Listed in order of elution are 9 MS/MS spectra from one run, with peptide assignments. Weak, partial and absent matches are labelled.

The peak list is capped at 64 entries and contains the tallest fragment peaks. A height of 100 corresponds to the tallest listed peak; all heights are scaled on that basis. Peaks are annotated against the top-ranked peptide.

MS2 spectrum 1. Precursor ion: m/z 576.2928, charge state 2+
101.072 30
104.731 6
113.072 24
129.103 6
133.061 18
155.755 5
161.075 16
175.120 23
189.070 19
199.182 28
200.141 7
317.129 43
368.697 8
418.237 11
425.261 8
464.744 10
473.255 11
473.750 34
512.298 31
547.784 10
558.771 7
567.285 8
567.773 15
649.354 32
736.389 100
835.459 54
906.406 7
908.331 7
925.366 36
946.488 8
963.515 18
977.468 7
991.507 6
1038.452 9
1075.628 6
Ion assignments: y1 +R at 175.120; y3 +HI at 425.261; y4 +S at 512.298; y5 +H at 649.354; y6 +S at 736.389; y6^2 at 368.697; y7 +V at 835.459; y7^2 at 418.237; y8 +Q at 963.515; y9^2 +M at 547.784; b2 +GM at 189.070; b3 +Q at 317.129; b9 at 977.468; y8-NH3 at 946.488; y8-H2O^2 at 473.255; y8-NH3^2 at 473.750; a2 at 161.075; precursor-H2O^2 at 567.285; precursor-NH3^2 at 567.773; Imm-Q at 101.072
Sequence: GMQVSHSHIR, very strong
Mods: none
Share of listed intensity explained: 73%
Protein match: Large ribosomal subunit protein bL28 (rpmB, A0A1M6KG55)

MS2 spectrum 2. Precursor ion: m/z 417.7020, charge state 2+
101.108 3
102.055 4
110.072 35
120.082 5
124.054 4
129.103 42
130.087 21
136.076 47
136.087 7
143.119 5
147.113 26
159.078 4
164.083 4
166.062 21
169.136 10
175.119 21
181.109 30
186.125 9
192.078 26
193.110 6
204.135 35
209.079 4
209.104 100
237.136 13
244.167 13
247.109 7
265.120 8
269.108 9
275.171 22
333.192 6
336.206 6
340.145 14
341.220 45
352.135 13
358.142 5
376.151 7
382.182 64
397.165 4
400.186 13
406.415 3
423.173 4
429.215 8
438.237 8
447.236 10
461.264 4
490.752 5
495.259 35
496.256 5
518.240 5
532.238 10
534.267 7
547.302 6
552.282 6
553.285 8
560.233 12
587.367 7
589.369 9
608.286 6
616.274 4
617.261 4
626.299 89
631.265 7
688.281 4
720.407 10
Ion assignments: y1 +K at 147.113; y2 +G at 204.135; y3 +A at 275.171; y4 +Y at 438.237; y5 +G at 495.259; y6 +M at 626.299; y7^2 +H at 382.182; b2 +AH at 209.104; b3 +M at 340.145; b4 +G at 397.165; b5 +Y at 560.233; b6 +A at 631.265; y1-H2O at 129.103; y1-NH3 at 130.087; y2-H2O at 186.125; a2 at 181.109; a5 at 532.238; internal HM at 269.108; internal MGY at 352.135; internal MGYA at 423.173; Imm-K at 101.108; Imm-H at 110.072; Imm-Y at 136.076
Sequence: AHMGYAGK, very strong
Mods: none
Share of listed intensity explained: 64%
Protein match: Aspartate aminotransferase (SAMN02745219_03141, A0A1M6LFM0)

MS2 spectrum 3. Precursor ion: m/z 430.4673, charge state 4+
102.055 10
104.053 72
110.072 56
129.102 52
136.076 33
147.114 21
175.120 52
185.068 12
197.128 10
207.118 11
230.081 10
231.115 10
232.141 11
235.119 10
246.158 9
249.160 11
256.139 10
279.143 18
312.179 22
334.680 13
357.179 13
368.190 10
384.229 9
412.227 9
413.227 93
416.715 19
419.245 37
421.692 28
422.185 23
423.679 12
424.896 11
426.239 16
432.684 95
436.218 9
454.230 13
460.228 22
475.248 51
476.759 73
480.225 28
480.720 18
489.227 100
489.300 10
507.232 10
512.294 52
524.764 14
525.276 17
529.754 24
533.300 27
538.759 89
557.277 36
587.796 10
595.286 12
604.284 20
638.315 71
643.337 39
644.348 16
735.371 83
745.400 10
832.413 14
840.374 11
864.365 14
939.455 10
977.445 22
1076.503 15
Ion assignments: y1 +R at 175.120; y2 +H at 312.179; y3 +T at 413.227; y3^2 at 207.118; y4 +V at 512.294; y5 +M at 643.337; b8 at 864.365; b8^2 at 432.684; b9 +I at 977.445; b9^2 at 489.227; b10 +V at 1076.503; b10^2 at 538.759; b11^2 +M at 604.284; b12^3 +V at 436.218; y7-H2O^2 at 419.245; b8-H2O^2 at 423.679; b9-H2O^2 at 480.225; b9-NH3^2 at 480.720; b10-H2O^2 at 529.754; b11-H2O^2 at 595.286; Imm-E at 102.055; Imm-M at 104.053; Imm-H at 110.072
Sequence: HT(-h2o)DGDRAEIVMVTHR, very weak; else HTD(-h2o)GDRAEIVMVTHR, very weak; else HTDGD(-h2o)RAEIVMVTHR, very weak; else HTDGDRAE(-h2o)IVMVTHR, very weak
The fragments leave the site open.
Protein match: Homoserine dehydrogenase (SAMN02745219_03400, A0A1M6MCQ2)

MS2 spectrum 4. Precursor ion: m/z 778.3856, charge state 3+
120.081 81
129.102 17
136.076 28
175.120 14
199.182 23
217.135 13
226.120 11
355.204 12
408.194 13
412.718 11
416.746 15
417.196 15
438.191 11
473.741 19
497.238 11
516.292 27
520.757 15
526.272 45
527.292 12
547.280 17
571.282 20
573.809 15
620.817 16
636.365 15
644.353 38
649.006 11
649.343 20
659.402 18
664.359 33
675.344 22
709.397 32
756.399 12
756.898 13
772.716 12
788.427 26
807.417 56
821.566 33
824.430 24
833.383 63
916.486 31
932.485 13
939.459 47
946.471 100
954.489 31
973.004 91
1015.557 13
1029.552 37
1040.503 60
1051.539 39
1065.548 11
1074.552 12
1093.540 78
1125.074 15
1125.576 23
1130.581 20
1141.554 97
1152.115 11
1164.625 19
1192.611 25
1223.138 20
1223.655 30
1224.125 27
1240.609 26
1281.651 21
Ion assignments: y6 at 709.397; y6^2 at 355.204; y7 +D at 824.430; y7^2 at 412.718; y8 +D at 939.459; y9 +T at 1040.503; y9^2 at 520.757; y10 +T at 1141.554; y10^2 at 571.282; y11 +V at 1240.609; y11^2 at 620.817; b3 +MRE at 417.196; b7 at 833.383; b8 +L at 946.471; b8^2 at 473.741; b9 +F at 1093.540; b9^2 at 547.280; b10 +V at 1192.611; y1-H2O at 129.102; b7-H2O^2 at 408.194; a9 at 1065.548; precursor-NH3^3 at 772.716; Imm-F at 120.081; Imm-Y at 136.076
Sequence: MREVSSE(me)LFVTTDDGSYVRK, very weak; else MRE(me)VSSELFVTTDDGSYVRK, very weak; else MR(me)EVSSELFVTTDDGSYVRK, very weak
The fragments leave the site open.

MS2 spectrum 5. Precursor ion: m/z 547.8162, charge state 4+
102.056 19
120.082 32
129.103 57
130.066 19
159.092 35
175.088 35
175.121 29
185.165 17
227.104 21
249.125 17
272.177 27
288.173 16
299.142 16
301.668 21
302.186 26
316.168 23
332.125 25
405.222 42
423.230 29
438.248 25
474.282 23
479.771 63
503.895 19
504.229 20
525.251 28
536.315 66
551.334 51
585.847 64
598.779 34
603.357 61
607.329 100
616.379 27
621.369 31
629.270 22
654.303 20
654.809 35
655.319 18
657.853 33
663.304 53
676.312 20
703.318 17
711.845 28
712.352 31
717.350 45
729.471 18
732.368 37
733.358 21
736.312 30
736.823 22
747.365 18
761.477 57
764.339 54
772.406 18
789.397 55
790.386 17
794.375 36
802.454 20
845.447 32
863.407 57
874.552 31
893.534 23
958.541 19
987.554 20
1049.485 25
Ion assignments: y1 +R at 175.121; y5 at 616.379; y6 +I at 729.471; y8 +EE at 987.554; y10^2 +PE at 607.329; y10^3 at 405.222; y11^2 +T at 657.853; b4 at 438.248; b5 +I at 551.334; b7 +PL at 761.477; b8 +L at 874.552; Imm-E at 102.056
Sequence: (pyro)-EIGRIPLLTPEEEIELAKR, weak

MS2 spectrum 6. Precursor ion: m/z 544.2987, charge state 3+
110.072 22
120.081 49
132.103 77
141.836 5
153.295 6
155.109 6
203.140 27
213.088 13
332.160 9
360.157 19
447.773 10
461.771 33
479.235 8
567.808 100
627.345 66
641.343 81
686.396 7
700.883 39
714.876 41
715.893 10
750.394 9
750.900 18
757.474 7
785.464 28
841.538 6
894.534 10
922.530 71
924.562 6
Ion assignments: y1 +L at 132.103; y2 +A at 203.140; b6 at 686.396; b7 +V at 785.464; b8 +H at 922.530; b8^2 at 461.771; b10^2 +PD at 567.808; b11^2 +F at 641.343; b12^2 +F at 714.876; b13^2 +A at 750.394; a7 at 757.474; a8 at 894.534; internal PD at 213.088; internal PDF at 360.157; Imm-H at 110.072; Imm-F at 120.081
Sequence: GRLPVYVHPDFFAL, very strong
Mods: none
Share of listed intensity explained: 76%
Protein match: 7,8-dihydropterin-6-yl-methyl-4-(Beta-D-ribofuranosyl)aminobenzene 5'-phosphate synthase (SAMN02745219_02672, A0A1M6JQZ3)

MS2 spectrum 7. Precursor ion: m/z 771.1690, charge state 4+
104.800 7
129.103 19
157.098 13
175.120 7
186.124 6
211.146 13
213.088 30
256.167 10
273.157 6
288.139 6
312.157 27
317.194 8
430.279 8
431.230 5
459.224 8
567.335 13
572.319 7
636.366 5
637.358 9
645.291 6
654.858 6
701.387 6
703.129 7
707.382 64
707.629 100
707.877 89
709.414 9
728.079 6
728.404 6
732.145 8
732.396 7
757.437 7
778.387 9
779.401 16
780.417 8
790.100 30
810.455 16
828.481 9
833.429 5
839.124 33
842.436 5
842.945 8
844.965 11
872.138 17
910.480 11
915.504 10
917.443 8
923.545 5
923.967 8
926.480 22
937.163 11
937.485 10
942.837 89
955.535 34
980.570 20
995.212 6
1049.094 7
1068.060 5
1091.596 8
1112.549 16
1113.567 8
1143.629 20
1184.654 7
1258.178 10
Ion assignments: none
Sequence: none found

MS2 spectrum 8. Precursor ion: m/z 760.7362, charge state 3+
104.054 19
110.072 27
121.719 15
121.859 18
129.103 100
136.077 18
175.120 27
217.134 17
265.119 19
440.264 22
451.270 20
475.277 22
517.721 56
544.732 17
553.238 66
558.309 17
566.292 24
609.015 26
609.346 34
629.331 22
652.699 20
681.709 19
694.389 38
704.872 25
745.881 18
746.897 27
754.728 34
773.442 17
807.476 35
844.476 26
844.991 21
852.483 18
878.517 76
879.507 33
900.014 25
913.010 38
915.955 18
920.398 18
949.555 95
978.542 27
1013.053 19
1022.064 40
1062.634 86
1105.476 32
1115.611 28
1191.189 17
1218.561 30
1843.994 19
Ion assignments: none
Sequence: not identified

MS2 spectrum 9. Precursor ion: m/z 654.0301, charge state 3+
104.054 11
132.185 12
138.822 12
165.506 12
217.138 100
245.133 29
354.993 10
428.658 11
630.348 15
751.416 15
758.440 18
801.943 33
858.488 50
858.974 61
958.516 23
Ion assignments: y5 at 630.348; y6 +K at 758.440; y8 +AE at 958.516; y13^2 at 751.416; y14^2 +T at 801.943; y15^2 +L at 858.488; b2 +MI at 245.133; a2 at 217.138; Imm-M at 104.054
Sequence: MILTTETLVAEKPEKEK, strong
Mods: none
Share of listed intensity explained: 71%

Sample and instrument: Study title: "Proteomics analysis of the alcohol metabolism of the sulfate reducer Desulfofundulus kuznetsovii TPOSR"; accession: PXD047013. Taxon: Desulfofundulus sp. TPOSR. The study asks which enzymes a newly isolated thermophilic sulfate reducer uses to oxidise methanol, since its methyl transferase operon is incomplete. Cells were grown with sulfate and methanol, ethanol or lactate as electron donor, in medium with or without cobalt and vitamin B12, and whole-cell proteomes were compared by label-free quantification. The sample: strain: TPOSR (DSM 110707); genome: GCF_011393055.1; material: cells; treatment: lactate (20 mM) as electron donor; time: mid-exponential phase. Digested with trypsin. The measurements used Orbitrap Exploris 480 as the mass spectrometer and HCD for fragmentation.